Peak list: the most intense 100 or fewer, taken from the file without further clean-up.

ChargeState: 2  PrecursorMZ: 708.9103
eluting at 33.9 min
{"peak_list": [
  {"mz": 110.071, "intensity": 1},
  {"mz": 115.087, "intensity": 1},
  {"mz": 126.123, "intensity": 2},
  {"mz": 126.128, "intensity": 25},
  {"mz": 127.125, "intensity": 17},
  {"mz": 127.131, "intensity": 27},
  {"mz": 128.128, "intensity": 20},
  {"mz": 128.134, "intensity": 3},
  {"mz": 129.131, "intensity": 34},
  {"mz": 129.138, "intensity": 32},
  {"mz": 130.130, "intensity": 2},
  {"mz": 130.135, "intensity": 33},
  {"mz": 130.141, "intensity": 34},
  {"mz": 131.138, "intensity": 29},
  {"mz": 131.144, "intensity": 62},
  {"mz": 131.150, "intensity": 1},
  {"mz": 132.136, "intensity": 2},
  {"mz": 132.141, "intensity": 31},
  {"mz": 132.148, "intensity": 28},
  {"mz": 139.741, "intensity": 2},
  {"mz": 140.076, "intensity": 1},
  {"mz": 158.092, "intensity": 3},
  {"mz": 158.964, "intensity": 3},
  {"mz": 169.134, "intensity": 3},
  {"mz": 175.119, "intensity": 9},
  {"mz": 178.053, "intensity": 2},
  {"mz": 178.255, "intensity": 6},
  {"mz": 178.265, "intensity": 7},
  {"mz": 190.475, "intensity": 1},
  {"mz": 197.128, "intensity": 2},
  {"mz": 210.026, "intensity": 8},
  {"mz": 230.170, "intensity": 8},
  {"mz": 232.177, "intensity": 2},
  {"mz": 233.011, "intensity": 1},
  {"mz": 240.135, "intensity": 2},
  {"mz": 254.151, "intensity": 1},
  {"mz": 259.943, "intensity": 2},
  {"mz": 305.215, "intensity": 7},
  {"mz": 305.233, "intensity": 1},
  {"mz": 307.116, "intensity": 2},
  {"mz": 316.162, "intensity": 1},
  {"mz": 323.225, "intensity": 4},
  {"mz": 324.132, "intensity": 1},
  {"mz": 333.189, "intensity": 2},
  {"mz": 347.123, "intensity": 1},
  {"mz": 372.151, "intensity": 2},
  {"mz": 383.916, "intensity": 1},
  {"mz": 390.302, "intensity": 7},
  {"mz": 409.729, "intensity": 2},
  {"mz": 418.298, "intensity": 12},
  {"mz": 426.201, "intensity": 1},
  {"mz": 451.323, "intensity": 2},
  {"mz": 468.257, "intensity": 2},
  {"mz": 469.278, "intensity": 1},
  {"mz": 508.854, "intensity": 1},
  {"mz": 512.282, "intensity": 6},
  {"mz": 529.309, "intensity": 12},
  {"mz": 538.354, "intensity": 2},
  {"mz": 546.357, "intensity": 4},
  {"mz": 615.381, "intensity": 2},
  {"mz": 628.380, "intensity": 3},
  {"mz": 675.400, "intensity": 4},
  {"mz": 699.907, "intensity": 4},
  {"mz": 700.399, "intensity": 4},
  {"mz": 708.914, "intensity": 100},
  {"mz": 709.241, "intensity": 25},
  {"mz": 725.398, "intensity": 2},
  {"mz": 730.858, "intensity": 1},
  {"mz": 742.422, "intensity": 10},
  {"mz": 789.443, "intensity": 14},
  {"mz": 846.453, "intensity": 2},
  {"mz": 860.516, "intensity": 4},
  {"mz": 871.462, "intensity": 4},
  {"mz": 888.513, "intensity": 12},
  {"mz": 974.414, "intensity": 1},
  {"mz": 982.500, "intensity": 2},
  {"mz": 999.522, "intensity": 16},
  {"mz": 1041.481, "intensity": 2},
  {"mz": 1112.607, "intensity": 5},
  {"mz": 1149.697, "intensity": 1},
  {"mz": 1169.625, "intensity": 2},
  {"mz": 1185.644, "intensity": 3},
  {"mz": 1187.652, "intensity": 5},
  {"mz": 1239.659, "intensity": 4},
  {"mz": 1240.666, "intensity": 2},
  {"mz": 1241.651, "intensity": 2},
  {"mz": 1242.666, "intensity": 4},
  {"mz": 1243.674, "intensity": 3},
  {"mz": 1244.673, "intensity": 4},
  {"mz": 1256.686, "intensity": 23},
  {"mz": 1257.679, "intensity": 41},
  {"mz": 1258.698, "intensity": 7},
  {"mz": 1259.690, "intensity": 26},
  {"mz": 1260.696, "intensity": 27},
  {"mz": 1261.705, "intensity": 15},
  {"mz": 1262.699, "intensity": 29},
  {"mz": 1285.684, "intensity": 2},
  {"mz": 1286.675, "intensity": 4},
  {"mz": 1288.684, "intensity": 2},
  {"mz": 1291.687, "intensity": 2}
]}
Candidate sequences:
1. [TMTpro]-IQENVPVGTR [99%]
Modifications: a TMTpro tag on the N-terminus; Molecular formula: C55[13C]7H106N16[15N]2O19; Monoisotopic mass: 1415.8057 Da; Mass error: +0.2 ppm; Explained intensity: 66%; Cleavages seen: 7 of 9; Source protein: Desmocollin-2 (Dsc2, P55292); Residues: 480-489; Taxon: Mus musculus; Order not shown by the fragments: P6-V7, G8-T9
Assigned peaks: y_1 +R 175.119, y_3 +GT 333.189, y_5 +PV 529.309, y_6 +V 628.380, y_7 +N 742.422, y_8 +E 871.462, y_9 +Q 999.522, b_1 +[TMTpro]-I 418.298, b_2 +Q 546.357, b_3 +E 675.400, b_4 +N 789.443, b_5 +V 888.513, y_1-NH3 158.092, y_3-NH3 316.162, y_5-NH3 512.282, y_7-NH3 725.398, y_9-NH3 982.500, a_1 390.302, a_5 860.516, parent-H2O²⁺ 699.907, parent-NH3²⁺ 700.399, parent²⁺ 708.914, int PVG 254.151, int QEN 372.151, cleaved tag 305.215, reporter 126.123, reporter 126.128, reporter 127.125, reporter 127.131, reporter 128.128, reporter 128.134, reporter 129.131, reporter 129.138, reporter 130.130, reporter 130.135, reporter 130.141, reporter 131.138, reporter 131.144, reporter 131.150, reporter 132.136, reporter 132.141, reporter 132.148

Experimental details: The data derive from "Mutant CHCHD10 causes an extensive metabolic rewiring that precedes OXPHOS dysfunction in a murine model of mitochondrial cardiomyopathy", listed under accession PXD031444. The sample under study is from Mus musculus. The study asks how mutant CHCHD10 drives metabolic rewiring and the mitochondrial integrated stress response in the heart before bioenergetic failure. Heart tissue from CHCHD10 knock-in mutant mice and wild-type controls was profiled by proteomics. Digested with trypsin. MS instrument: Orbitrap Fusion Lumos | fragmentation: HCD.